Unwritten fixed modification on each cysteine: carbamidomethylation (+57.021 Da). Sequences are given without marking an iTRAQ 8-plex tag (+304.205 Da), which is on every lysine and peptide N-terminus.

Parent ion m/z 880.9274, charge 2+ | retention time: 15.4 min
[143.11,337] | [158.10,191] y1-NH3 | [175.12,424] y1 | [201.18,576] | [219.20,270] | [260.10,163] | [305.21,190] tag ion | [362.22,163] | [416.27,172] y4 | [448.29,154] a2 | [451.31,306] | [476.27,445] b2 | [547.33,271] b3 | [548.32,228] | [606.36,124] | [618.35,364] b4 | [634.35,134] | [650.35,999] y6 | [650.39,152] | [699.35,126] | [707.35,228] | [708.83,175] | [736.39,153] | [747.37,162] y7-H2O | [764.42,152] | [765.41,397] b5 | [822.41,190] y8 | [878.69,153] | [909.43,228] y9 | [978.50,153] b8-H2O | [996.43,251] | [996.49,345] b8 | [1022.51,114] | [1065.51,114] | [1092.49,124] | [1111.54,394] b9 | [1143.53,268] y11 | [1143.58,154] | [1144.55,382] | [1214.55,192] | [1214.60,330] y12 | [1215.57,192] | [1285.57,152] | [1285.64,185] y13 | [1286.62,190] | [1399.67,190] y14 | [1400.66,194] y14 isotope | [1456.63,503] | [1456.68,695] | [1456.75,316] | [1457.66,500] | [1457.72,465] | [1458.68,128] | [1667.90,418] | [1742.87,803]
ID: GNAAFSSGDYAAAVR (confident, 99%)
Molecular formula: C69[13C]7H117N22[15N]O25; Intensity explained: 41%; Cleavages seen: 11 of 14; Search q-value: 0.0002; Measured neutral mass: 1759.840 Da

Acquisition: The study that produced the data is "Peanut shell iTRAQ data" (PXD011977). Source species: Arachis hypogaea. Protease: trypsin. MS instrument: TripleTOF 5600.